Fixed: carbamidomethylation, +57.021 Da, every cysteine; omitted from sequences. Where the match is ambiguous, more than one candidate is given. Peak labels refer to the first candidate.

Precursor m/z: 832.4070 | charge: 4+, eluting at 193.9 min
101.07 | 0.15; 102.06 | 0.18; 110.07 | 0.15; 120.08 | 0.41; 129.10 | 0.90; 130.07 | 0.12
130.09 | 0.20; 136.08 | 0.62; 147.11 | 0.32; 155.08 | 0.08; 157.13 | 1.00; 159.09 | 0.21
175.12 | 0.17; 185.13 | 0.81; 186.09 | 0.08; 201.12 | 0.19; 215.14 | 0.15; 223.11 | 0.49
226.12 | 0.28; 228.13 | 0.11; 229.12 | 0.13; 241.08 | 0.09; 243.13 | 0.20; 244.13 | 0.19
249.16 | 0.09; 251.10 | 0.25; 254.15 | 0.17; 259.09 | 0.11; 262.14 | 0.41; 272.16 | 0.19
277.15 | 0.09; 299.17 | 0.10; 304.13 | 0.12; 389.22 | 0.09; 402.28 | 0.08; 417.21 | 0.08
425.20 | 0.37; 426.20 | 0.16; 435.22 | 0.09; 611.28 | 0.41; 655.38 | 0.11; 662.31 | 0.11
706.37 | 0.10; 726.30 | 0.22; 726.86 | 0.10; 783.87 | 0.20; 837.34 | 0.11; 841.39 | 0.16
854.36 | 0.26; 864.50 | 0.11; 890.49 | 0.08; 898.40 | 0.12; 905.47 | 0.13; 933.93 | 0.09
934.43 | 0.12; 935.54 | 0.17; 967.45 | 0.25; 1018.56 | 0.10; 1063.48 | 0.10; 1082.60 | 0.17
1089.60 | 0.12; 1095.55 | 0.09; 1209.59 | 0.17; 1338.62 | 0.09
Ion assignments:
147.11 y1
262.14 y2
425.20 y3
611.28 y4
854.36 y6
967.45 y7
1095.55 y8
1209.59 y9
1338.62 y10
783.87 y12^2
841.39 y13^2
898.40 y14^2
933.93 y15^2
185.13 b2
272.16 b3
435.22 b4
890.49 b8
1018.56 b9
1089.60 b10
129.10 y1-H2O
130.09 y1-NH3
244.13 y2-H2O
837.34 y6-NH3
254.15 b3-H2O
417.21 b4-H2O
157.13 a2
186.09 AN internal
201.12 LD-CO internal
215.14 LE-CO internal
223.11 SY-CO internal
228.13 VQ internal
229.12 LD internal
241.08 EE-H2O internal
243.13 LE internal
249.16 YL-CO internal
251.10 SY internal
259.09 EE internal
277.15 YL internal
299.17 VQA internal
101.07 imm. Q
102.06 imm. E
136.08 imm. Y
159.09 imm. W
934.43 y15^2 iso1
Top candidate: LASYLDKVQALEEANN[Deamidated]DLENKIQDWYDK
Conf.: fairly confident, 90%
Alternatives: LASYLDKVQALEEAN[Deamidated]NDLENKIQDWYDK, doubtful, 5%
These differ only in where the modification sits.
Monoisotopic mass: 3325.5990 Da
Precursor mass error: -0.0 ppm
Protein: Keratin, type I cytoskeletal 9 (KRT9, P35527)
Precursor neutral mass: 3325.599 Da
Residues the ladder does not order: L1-A2, L5-V8, L11-E13, D17-L18, Q23-D24

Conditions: The sample originates from Homo sapiens. Sample conditions: material: peripheral blood mononuclear cells; treatment: inflammatory stimulation plus dexamethasone; extract: cytoplasmic proteins. The protease used was trypsin. Fragmentation type: HCD.